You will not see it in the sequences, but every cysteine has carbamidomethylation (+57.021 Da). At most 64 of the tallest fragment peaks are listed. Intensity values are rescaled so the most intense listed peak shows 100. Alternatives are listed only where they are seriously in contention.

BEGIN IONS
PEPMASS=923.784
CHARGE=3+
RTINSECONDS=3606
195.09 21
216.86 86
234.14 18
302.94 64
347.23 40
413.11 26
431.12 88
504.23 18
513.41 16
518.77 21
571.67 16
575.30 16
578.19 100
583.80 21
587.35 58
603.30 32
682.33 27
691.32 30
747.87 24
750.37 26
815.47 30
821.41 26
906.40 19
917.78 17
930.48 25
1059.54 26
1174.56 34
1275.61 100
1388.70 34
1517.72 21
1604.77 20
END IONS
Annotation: y5 (587.35) | y7 (815.47) | y8 (930.48) | y9 (1059.54) | y10 (1174.56) | y11 (1275.61) | y12 (1388.70) | y13 (1517.72) | y14 (1604.77) | b2 (195.09) | b5 (504.23) | b6 (603.30) | b7 (750.37) | b8 (821.41) | b10(2+) (518.77) | b14(2+) (747.87) | b13-H2O(2+) (682.33) | a6 (575.30) | prec-H2O(3+) (917.78)
Top hit: HGATHVFASKESEITDEDIDGILER, high, 99%
Theoretical neutral mass: 2768.3253 Da
Explained intensity: 52%
Bond coverage: 15 of 24
From protein: SWI/SNF-related matrix-associated actin-dependent regulator of chromatin subfamily A member 5 (SMARCA5, O60264)
Position in protein: 656-680
Organism: Homo sapiens
Measured neutral mass: 2768.330 Da

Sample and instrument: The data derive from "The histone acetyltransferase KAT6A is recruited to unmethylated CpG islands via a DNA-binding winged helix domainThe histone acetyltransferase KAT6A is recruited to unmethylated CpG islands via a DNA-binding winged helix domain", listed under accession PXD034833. Sample: Homo sapiens. Sample details: strain: HEK293; material: cells; extract: FLAG immunoprecipitation. The peptides result from digestion with trypsin. Instrument = Q Exactive HF; fragmentation = HCD.